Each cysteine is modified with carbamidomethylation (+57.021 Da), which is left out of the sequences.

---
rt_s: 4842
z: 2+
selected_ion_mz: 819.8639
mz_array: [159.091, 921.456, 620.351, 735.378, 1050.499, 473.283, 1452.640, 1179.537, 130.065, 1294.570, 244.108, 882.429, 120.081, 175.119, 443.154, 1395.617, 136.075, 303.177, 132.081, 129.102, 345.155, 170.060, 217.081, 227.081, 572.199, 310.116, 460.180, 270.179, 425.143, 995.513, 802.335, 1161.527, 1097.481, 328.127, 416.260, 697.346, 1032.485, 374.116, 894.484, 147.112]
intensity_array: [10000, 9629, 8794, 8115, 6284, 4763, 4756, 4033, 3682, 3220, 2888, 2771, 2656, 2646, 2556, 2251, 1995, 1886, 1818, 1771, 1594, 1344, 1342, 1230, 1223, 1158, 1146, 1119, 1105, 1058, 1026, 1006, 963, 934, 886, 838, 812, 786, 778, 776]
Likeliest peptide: WGTDEEWDFGLQR (prob. 99%)
Molecular formula: C74H99N19O24; Precursor error: +1.3 ppm; Cleavages seen: 12 of 12; Order not fixed by the main ion series: none
Identified fragments: 175.119 (y1), 303.177 (y2), 416.260 (y3), 473.283 (y4), 620.351 (y5), 735.378 (y6), 921.456 (y7), 1050.499 (y8), 1179.537 (y9), 1294.570 (y10), 1395.617 (y11), 1452.640 (y12), 244.108 (b2), 345.155 (b3), 460.180 (b4), 1032.485 (y8-H2O), 1161.527 (y9-H2O), 217.081 (internal-TD), 374.116 (internal-DEE), 120.081 (imm. F), 159.091 (imm. W)

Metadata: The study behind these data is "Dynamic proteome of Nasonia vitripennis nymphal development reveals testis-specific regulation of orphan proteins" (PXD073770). Sample: Nasonia vitripennis. The digestion used trypsin. Source instrument: Q Exactive HF.